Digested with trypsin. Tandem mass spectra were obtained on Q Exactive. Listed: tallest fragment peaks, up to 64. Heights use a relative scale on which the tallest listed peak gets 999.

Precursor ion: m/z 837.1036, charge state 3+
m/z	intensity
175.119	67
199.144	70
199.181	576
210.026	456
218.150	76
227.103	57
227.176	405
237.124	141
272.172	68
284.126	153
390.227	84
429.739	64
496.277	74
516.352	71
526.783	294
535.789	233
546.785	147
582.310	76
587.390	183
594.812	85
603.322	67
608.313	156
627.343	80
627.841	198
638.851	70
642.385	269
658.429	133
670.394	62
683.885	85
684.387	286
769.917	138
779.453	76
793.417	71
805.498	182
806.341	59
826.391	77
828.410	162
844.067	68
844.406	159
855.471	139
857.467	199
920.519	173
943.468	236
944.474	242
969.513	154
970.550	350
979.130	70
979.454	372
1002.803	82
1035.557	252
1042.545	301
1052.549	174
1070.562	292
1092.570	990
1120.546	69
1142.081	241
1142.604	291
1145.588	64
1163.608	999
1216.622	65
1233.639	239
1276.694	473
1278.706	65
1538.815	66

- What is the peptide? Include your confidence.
  ILADKGWANTYLAGDDFAAQLKK (0.90)

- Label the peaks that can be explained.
  199.181 is a2+; 227.176 is b2+; 516.352 is y4+; 526.783 is b10-H2O++; 535.789 is b10++; 546.785 is y10++; 582.310 is y11++; 587.390 is y5+; 608.313 is b11-H2O++; 638.851 is y12++; 658.429 is y6+; 805.498 is y7+; 844.406 is b16-NH3++; 855.471 is b8+; 920.519 is y8+; 969.513 is b9+; 1035.557 is y9+; 1052.549 is b10-H2O+; 1070.562 is b10+; 1092.570 is y10+; 1142.081 is y21++; 1145.588 is y11-H2O+; 1163.608 is y11+; 1216.622 is b11-NH3+; 1233.639 is b11+; 1276.694 is y12+